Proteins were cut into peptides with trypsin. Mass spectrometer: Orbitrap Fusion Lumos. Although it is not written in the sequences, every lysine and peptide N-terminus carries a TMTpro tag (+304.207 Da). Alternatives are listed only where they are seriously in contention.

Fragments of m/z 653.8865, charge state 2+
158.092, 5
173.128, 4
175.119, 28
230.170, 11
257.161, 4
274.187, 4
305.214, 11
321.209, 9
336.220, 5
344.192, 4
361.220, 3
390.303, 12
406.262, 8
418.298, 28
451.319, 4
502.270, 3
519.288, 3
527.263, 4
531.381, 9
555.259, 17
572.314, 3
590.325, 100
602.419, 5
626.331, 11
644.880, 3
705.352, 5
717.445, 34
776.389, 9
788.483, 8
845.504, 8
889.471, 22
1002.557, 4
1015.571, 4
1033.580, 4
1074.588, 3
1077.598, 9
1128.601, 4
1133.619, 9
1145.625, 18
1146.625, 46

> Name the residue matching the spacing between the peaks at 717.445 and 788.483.
Peak-to-peak difference 71.038; matches alanine (A), residue mass 71.037.

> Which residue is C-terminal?
R, that is, arginine.

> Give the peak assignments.
175.119 y1, 274.187 y2, 361.220 y3, 519.288 y5, 590.325 y6, 705.352 y7, 776.389 y8, 889.471 y9, 418.298 b1, 531.381 b2, 602.419 b3, 717.445 b4, 788.483 b5, 845.504 b6, 1033.580 b8, 158.092 y1-NH3, 257.161 y2-NH3, 344.192 y3-NH3, 572.314 y6-H2O, 1015.571 b8-H2O, 390.303 a1, 644.880 p-H2O²⁺, 305.214 tag ion

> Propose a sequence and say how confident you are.
IIADAGTSVR (prob. 99%)

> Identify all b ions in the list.
b1, b2, b3, b4, b5, b6 and b8.

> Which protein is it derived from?
Laminin subunit alpha-2 (Lama2, Q60675), residues 2087 to 2096.

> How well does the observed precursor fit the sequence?
theoretical_mz=653.8861; error=+0.6 ppm.

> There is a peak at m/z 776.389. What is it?
The ion y8 gives the peak at m/z 776.389; it corresponds to the last 8 residues (ADAGTSVR), charge 1+.